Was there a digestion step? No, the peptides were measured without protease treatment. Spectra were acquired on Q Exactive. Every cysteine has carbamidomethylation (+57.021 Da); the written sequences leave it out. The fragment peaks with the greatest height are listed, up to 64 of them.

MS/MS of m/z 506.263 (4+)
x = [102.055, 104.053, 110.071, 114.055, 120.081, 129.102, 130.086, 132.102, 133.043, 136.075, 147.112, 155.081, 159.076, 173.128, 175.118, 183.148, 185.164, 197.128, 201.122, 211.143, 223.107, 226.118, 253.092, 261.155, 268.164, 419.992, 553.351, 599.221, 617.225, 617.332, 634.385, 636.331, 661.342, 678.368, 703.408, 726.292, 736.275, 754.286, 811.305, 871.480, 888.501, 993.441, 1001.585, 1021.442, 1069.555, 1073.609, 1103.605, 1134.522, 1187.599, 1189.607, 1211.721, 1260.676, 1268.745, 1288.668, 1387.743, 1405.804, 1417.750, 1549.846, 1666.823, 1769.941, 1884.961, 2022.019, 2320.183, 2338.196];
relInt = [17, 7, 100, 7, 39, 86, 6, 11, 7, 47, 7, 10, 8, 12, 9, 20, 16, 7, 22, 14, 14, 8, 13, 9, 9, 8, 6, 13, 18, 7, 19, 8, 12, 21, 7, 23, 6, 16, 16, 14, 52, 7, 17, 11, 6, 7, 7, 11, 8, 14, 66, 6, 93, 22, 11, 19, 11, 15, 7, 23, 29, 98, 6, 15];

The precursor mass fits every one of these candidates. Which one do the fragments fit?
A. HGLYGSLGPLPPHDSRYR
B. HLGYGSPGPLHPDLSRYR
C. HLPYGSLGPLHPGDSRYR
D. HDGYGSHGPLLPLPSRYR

Final answer: D, HDGYGSHGPLLPLPSRYR. Matched b and y fragment ions: 2 for A, 2 for B, 2 for C and 17 for D.

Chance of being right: 99%
Annotation: immonium H = 110.07, immonium Y = 136.08, int GP = 155.08, y1 = 175.12, int PL-CO = 183.15, int PL = 211.14, b2 = 253.09, int GPL = 268.16, b6-H2O = 599.22, b6 = 617.23, y5-NH3 = 661.34, y5 = 678.37, y12²⁺ = 703.41, a7 = 726.29, b7-H2O = 736.28, b7 = 754.29, b8 = 811.31, y7-NH3 = 871.48, y7 = 888.50, y8 = 1001.59, b10 = 1021.44, b11 = 1134.52, y10 = 1211.72, y11 = 1268.75, y12 = 1405.80, y14 = 1549.85, b16-H2O = 1666.82, y16 = 1769.94, y17 = 1884.96, parent = 2022.02